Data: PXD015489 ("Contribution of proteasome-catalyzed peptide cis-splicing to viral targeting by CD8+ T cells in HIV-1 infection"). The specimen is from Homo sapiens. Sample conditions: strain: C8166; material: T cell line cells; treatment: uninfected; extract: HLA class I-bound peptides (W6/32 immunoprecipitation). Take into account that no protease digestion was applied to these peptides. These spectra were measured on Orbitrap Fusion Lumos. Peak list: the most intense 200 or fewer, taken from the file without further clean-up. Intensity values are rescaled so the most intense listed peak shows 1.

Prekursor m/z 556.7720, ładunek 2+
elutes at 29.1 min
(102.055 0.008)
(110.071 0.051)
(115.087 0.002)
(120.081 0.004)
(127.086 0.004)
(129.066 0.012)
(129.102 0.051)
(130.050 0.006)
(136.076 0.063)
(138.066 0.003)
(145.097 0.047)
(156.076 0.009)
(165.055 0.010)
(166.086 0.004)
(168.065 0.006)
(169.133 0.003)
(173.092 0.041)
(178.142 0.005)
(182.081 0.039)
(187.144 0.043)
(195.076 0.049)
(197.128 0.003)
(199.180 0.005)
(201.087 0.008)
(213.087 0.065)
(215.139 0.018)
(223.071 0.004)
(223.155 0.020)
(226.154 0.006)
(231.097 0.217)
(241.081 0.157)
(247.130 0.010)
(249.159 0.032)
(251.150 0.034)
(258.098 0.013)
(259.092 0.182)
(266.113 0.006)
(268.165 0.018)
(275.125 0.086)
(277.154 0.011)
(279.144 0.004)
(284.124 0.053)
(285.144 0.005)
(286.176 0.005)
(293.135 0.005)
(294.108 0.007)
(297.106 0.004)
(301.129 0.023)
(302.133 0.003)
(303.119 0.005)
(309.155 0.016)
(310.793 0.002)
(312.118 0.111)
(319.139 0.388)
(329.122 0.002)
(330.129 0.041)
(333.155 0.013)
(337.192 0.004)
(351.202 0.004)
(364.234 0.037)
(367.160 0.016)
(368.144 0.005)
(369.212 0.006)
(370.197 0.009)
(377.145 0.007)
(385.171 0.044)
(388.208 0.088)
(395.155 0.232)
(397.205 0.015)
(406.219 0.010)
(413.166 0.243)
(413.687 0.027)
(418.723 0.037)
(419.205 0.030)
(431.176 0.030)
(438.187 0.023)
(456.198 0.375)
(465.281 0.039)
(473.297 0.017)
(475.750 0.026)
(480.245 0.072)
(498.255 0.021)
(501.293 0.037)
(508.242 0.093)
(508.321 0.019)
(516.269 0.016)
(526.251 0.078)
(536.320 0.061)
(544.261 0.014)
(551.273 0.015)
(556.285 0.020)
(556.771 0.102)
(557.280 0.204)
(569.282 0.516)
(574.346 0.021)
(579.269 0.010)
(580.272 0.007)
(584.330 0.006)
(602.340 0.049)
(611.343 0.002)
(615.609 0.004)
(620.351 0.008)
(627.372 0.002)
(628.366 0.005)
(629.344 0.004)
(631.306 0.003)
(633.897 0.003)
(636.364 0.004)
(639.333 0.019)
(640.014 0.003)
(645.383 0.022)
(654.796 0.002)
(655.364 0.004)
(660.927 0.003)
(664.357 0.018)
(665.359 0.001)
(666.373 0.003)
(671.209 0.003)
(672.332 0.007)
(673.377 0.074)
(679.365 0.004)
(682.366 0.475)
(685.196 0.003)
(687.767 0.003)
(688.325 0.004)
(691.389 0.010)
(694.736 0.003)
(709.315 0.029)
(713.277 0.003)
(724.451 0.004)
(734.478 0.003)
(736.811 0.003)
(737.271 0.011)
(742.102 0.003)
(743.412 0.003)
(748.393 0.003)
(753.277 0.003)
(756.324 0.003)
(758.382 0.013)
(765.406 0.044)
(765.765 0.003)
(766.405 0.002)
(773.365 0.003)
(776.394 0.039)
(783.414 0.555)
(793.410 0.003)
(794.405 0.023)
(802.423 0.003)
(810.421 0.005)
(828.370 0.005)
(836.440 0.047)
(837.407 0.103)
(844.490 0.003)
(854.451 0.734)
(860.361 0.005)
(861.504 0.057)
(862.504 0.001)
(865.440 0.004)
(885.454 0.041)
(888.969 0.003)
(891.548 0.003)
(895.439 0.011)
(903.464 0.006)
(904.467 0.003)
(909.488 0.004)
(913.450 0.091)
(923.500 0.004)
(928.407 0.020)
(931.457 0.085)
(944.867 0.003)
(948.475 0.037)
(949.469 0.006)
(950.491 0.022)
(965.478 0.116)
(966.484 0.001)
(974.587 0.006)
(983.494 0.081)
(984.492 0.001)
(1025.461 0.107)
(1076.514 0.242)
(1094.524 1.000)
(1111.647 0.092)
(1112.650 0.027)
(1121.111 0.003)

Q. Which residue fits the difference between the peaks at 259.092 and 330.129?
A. A difference of 71.037 is observed; it matches alanine (A), residue mass 71.037.

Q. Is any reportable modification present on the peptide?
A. No, there is none to report.

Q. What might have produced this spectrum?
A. EEATIIHHY
Conf.: confident

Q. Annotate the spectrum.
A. a1 = 102.055 | imm H = 110.071 | imm Y = 136.076 | internal-AT-CO = 145.097 | internal-AT = 173.092 | y1 = 182.081 | internal-TI-CO = 187.144 | internal-TI-H2O = 197.128 | internal-EA = 201.087 | internal-TI = 215.139 | internal-IH-CO = 223.155 | a2 = 231.097 | b2-H2O = 241.081 | internal-HH-CO = 247.130 | internal-IH = 251.150 | b2 = 259.092 | internal-ATI-H2O = 268.165 | internal-HH = 275.125 | internal-EAT-H2O = 284.124 | y4 2+ = 285.144 | internal-ATI = 286.176 | y2-H2O = 301.129 | internal-EAT = 302.133 | b3-H2O = 312.118 | y2 = 319.139 | b3 = 330.129 | internal-IIH = 364.234 | internal-IHH = 388.208 | b4-H2O = 413.166 | y7-H2O 2+ = 418.723 | b4 = 431.176 | y3-H2O = 438.187 | y3 = 456.198 | internal-TIIH = 465.281 | internal-IIHH = 501.293 | a5 = 516.269 | b5-H2O = 526.251 | b5 = 544.261 | y4-H2O = 551.273 | precursor 2+ = 556.771 | y4 = 569.282 | b6-H2O = 639.333 | y5 = 682.366 | y6-H2O = 765.406 | a7 = 766.405 | b7-H2O = 776.394 | y6 = 783.414 | b7 = 794.405 | y7-H2O = 836.440 | y7 = 854.451 | a8 = 903.464 | a8 M+1 = 904.467 | b8-H2O = 913.450 | b8 = 931.457 | y8-H2O = 965.478 | y8-H2O M+1 = 966.484 | y8 = 983.494 | y8 M+1 = 984.492
Another precursor seems to contribute: YLKEREEF/2 at m/z 557.28, with y1 = 166.086 | b2 = 277.154 | y4 = 580.272 | y5 = 709.315 | y6 = 837.407 | b7 = 948.475 | y7 = 950.491